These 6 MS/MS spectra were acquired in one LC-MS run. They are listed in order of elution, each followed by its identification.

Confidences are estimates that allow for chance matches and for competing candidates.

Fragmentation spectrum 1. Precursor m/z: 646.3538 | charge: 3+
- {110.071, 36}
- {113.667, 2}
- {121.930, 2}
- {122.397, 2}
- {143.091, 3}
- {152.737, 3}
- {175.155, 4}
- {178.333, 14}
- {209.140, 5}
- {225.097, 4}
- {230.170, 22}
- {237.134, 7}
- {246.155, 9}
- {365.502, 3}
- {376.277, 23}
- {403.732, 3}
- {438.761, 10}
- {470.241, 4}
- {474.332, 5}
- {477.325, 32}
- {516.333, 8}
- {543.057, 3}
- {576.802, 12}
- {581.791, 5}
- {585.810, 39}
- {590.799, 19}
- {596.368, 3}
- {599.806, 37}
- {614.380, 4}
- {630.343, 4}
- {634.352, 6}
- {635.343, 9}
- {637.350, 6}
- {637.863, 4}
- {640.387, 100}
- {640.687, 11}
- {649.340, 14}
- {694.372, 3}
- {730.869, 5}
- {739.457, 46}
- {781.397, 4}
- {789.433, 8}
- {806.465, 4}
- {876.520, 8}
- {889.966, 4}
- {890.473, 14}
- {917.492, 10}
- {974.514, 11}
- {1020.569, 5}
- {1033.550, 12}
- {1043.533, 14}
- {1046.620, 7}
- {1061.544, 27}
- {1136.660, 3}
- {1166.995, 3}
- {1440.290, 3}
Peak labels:
y1 +K(+229.16) 376.277
y2 +T 477.325
y3 +Y 640.387
y4 +V 739.457
prec-17^3 640.687
intact tag 230.170
Rank 1: (+229.16)-LFDDLAM(+15.99)FVYTK(+229.16), probability 90%
Modifications: a TMT 6/10/11-plex tag on the N-terminus, oxidation on M7 and a TMT 6/10/11-plex tag on K12
Calculated mass: 1936.0422 Da
Bonds covered: 4 of 11
Source protein: Peroxisomal membrane protein 11C (PEX11G, Q96HA9)
Residues: 65-76

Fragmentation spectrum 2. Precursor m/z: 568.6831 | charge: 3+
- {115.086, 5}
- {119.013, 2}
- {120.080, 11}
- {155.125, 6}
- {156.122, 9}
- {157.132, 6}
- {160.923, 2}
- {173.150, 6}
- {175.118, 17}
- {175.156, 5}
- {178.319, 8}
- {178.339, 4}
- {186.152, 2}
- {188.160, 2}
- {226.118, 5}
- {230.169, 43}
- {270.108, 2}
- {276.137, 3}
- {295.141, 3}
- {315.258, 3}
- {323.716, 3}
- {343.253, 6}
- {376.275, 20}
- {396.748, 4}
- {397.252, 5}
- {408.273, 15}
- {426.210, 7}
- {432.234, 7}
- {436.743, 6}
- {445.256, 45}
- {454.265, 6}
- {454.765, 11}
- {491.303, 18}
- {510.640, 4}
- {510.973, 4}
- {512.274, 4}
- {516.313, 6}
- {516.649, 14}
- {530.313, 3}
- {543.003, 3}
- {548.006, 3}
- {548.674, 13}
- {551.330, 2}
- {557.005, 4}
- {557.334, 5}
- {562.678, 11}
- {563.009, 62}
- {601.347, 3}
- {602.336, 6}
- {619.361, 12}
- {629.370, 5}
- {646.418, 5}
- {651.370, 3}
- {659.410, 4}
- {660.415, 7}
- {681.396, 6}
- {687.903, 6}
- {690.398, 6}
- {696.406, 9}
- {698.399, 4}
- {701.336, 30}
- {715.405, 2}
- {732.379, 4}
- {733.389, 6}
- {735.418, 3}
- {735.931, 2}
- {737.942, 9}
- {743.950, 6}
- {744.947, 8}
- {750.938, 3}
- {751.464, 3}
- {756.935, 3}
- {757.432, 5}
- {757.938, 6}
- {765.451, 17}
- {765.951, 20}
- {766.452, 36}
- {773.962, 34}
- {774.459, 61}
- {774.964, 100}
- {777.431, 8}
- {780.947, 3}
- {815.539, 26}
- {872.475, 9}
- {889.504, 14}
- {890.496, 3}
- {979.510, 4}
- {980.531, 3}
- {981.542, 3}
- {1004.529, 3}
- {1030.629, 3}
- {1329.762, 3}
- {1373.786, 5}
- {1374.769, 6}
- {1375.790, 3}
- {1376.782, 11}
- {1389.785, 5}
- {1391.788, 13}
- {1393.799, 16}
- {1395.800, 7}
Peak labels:
y1 +R 175.118
y3 +K(+229.16)N 646.418
y3^2 323.716
y5 +NE 889.504
y5^2 445.256
y6 +D 1004.529
y7^2 +K(+229.16) 681.396
b1 +(+229.16)-L 343.253
b3 +K(+229.16)D 815.539
b3^2 408.273
y5-17 872.475
y5-17^2 436.743
a1 315.258
prec-18^3 562.678
prec-17^3 563.009
int NEK(+229.16) 601.347
intact tag 230.169
Rank 1: (+229.16)-LK(+229.16)DNEK(+229.16)NR, probability 90%
Modifications: a TMT 6/10/11-plex tag on the N-terminus, a TMT 6/10/11-plex tag on K2 and a TMT 6/10/11-plex tag on K6
Calculated mass: 1703.0299 Da
Bonds covered: 5 of 7
Source protein: Spliceosome RNA helicase DDX39B (DDX39B, Q13838)
Residues: 269-276

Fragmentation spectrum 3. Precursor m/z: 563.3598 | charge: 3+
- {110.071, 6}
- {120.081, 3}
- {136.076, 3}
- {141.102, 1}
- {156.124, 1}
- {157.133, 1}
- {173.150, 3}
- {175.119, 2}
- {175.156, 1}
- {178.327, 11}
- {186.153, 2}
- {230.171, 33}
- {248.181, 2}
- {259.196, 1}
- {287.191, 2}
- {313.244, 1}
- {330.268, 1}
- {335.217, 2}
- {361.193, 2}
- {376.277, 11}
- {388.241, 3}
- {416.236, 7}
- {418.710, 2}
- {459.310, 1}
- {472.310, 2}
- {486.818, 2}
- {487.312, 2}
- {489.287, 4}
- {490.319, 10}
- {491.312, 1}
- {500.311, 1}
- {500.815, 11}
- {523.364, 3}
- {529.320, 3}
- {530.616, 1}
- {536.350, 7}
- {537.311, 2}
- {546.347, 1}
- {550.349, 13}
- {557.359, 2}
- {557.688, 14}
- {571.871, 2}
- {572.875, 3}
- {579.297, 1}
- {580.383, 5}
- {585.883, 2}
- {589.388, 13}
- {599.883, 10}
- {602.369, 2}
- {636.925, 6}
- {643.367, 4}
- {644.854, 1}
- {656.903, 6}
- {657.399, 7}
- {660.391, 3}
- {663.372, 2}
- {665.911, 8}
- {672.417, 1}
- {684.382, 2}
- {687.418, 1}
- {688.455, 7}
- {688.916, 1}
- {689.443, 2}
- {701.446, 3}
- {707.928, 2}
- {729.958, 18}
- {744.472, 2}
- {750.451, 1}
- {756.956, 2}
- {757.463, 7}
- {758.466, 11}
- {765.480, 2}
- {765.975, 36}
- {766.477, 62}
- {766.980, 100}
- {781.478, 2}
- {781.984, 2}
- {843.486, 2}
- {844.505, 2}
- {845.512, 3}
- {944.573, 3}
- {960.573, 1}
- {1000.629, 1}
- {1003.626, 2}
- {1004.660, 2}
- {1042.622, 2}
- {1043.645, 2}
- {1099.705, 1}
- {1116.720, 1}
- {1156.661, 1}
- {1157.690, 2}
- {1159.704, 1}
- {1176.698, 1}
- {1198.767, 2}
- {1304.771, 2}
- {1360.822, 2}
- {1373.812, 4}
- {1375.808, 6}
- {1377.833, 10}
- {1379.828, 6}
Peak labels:
y1 +K(+229.16) 376.277
y2 +N 490.319
y3 +V 589.388
y4 +V 688.455
y5^2 +K(+229.16) 523.364
y6^2 +N 580.383
y7^2 +I 636.925
y8^2 +E 701.446
b1 +(+229.16)-G 287.191
b2 +E 416.236
b3 +I 529.320
b4 +N 643.367
b5 +K(+229.16) 1000.629
b5^2 500.815
b6^2 +V 550.349
b7 +V 1198.767
b7^2 599.883
b8^2 +N 656.903
y2-18 472.310
y6-17^2 571.871
a1 259.196
a2 388.241
prec-18^3 557.359
prec-17^3 557.688
intact tag 230.171
b8^2 13C 657.399
Rank 1: (+229.16)-GEINK(+229.16)VVNK(+229.16), probability 99%
Modifications: a TMT 6/10/11-plex tag on the N-terminus, a TMT 6/10/11-plex tag on K5 and a TMT 6/10/11-plex tag on K9
Calculated mass: 1687.0601 Da
Bonds covered: 8 of 8
Source protein: RuvB-like 1 (RUVBL1, Q9Y265)
Residues: 277-285

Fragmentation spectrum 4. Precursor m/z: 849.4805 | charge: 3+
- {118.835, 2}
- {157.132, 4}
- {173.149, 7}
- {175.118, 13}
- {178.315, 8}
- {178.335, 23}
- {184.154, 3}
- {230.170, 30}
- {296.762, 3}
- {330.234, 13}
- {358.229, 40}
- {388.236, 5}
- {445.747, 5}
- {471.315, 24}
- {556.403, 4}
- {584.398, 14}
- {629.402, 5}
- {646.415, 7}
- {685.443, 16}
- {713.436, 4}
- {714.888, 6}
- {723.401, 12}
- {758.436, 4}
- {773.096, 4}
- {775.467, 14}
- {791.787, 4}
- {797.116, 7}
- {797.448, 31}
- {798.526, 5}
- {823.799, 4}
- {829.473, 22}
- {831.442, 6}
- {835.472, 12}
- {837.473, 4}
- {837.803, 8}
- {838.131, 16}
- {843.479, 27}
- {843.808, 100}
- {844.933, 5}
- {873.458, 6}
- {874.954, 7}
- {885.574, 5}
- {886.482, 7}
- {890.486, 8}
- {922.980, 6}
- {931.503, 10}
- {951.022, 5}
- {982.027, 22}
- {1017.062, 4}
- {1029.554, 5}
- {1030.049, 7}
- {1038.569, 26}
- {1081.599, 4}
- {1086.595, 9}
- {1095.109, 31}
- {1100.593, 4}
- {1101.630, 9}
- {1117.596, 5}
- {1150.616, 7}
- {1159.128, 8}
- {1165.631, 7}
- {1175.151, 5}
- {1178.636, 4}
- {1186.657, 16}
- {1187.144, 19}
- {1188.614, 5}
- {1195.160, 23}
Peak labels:
y1 +R 175.118
y3 +NK(+229.16) 646.415
y4 +E 775.467
y4^2 388.236
y5 +D 890.486
y5^2 445.747
y10^2 723.401
y12^2 +SE 831.442
y13^2 +S 874.954
y14^2 +L 931.503
y15^2 +T 982.027
y16^2 +L 1038.569
y17^2 +L 1095.109
b1 +(+229.16)-Q 358.229
b2 +L 471.315
b3 +L 584.398
b4 +T 685.443
b5 +L 798.526
b6 +S 885.574
b8 +SE 1101.630
b14^2 886.482
b15^2 +E 951.022
b17^2 +NK(+229.16) 1186.657
y3-17 629.402
y4-17 758.436
y5-17 873.458
y6-17 1029.554
y7-17 1100.593
y10-17^2 714.888
y14-17^2 922.980
y16-17^2 1030.049
y17-17^2 1086.595
a1 330.234
a3 556.403
prec-18^3 843.479
prec-17^3 843.808
intact tag 230.170
Rank 1: (+229.16)-QLLTLSSELSQARDENK(+229.16)R, probability 99%
Modifications: a TMT 6/10/11-plex tag on the N-terminus and a TMT 6/10/11-plex tag on K17
Calculated mass: 2545.4230 Da
Bonds covered: 11 of 17
Source protein: Ezrin (EZR, P15311)
Residues: 530-547

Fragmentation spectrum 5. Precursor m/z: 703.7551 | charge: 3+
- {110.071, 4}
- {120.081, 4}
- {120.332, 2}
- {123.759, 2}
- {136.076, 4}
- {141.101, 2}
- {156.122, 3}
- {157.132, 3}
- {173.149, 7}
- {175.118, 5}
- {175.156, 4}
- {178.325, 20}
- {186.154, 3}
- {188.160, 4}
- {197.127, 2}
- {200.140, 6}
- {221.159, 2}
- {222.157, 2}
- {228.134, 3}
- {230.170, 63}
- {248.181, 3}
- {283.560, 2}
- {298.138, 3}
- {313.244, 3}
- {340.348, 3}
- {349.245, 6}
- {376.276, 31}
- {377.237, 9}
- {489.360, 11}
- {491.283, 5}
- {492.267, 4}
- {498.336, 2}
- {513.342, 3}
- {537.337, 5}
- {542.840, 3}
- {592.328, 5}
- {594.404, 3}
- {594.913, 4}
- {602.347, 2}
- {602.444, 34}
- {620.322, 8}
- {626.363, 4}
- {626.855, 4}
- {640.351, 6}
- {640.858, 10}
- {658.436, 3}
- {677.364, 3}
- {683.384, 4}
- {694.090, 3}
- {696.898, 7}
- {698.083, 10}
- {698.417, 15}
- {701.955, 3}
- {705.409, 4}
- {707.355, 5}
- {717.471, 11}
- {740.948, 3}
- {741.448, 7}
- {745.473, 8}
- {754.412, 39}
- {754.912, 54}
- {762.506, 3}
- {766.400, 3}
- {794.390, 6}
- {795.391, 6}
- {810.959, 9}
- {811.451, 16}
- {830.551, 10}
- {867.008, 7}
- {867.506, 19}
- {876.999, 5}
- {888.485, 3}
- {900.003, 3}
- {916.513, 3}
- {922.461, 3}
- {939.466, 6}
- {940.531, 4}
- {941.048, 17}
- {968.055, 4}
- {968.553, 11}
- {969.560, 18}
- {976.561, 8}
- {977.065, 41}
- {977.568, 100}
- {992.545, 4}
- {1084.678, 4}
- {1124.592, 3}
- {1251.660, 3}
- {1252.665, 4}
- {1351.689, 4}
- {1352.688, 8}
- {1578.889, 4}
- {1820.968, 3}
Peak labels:
y1 +K(+229.16) 376.276
y2 +L 489.360
y3 +L 602.444
y4 +D 717.471
y5 +L 830.551
y6^2 +K(+229.16) 594.404
y7^2 +Q 658.436
y8^2 +S 701.955
y9^2 +S 745.473
y11^2 +NE 867.008
b1 +(+229.16)-F 377.237
b2 +N 491.283
b3 +E 620.322
b4 +S 707.355
b5 +S 794.390
b6 +Q 922.461
b7^2 +K(+229.16) 640.351
b8^2 +L 696.898
b9^2 +D 754.412
b10^2 +L 810.959
b11^2 +L 867.506
a1 349.245
a3 592.328
prec-17^3 698.083
Imm-F 120.081
intact tag 230.170
prec-17^3 13C 698.417
b9^2 13C 754.912
Rank 1: (+229.16)-FNESSQK(+229.16)LDLLK(+229.16), probability 99%
Modifications: a TMT 6/10/11-plex tag on the N-terminus, a TMT 6/10/11-plex tag on K7 and a TMT 6/10/11-plex tag on K12
Calculated mass: 2108.2450 Da
Bonds covered: 11 of 11
Source protein: Serine/threonine-protein kinase N2 (PKN2, Q16513)
Residues: 261-272

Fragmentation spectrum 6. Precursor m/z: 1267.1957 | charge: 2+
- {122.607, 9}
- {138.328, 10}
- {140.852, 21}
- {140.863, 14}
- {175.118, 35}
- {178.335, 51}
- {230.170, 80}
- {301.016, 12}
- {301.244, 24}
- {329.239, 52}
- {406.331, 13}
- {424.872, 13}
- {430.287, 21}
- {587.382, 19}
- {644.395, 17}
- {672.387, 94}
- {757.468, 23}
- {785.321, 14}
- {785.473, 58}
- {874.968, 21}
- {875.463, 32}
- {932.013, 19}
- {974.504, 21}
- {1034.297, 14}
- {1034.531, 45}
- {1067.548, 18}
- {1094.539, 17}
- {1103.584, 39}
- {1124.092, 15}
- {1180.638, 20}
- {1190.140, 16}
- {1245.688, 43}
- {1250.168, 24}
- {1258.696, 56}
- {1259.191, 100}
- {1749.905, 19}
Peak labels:
y1 +R 175.118
y5 587.382
y9 1034.531
y13^2 874.968
b1 +(+229.16)-V 329.239
b2 +T 430.287
b4 +QN 672.387
b5 +L 785.473
a1 301.244
a4 644.395
prec-17^2 1258.696
intact tag 230.170
y13^2 13C 875.463
prec-17^2 13C 1259.191
Rank 1: (+229.16)-VTQNLPMK(+229.16)EGC(+57.02)TEVSLLR, probability 90%
Modifications: a TMT 6/10/11-plex tag on the N-terminus, a TMT 6/10/11-plex tag on K8 and carbamidomethylation on C11
Calculated mass: 2532.3810 Da
Bonds covered: 7 of 17
Source protein: Heterogeneous nuclear ribonucleoprotein U-like protein 2 (HNRNPUL2, Q1KMD3)
Residues: 298-315

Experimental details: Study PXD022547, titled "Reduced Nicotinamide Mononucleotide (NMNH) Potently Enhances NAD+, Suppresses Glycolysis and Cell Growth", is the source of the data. The biological source of the sample is Homo sapiens. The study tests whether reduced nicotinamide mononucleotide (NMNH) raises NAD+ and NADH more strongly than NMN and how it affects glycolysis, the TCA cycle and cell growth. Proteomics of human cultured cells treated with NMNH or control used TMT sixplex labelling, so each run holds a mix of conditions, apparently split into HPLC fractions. Recorded for this sample: material: cultured cells. Protein cleavage by trypsin. Instrument: Orbitrap Fusion Lumos (fragmentation by HCD).